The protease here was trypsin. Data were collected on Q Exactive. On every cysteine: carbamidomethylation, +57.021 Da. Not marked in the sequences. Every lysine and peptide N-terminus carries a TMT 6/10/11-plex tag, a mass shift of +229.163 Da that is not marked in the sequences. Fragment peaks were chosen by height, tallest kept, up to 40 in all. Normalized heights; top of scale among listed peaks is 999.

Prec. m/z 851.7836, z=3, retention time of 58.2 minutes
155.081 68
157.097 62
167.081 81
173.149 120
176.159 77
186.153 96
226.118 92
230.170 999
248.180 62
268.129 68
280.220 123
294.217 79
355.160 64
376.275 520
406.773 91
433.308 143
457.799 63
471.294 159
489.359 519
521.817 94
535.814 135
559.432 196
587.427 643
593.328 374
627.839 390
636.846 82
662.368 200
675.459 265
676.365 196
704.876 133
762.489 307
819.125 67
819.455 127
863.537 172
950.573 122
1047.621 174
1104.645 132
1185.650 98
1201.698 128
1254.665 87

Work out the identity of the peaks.
  376.275 y1
  489.359 y2
  675.459 y4
  762.489 y5
  863.537 y6
  950.573 y7
  1047.621 y8
  1104.645 y9
  1201.698 y10
  587.427 b1
  294.217 b1 2+
  406.773 b3 2+
  471.294 b4 2+
  535.814 b5 2+
  1185.650 b6
  593.328 b6 2+
  1254.665 b7-H3PO4
  627.839 b7-H3PO4 2+
  676.365 b8-H3PO4 2+
  704.876 b9-H3PO4 2+
  559.432 a1
  819.125 parent-H3PO4 3+
  155.081 PG internal
  226.118 PQ internal
  355.160 PQE internal
  230.170 intact tag
  819.455 parent-H3PO4 3+ M+1

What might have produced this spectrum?
1. KPQEEDS(ph)PGPSTSSVLK: 99%

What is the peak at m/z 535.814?
The peak at m/z 535.814 is assigned to b5 2+, which represents the first 5 residues (KPQEE), charge 2+.

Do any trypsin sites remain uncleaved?
No missed sites.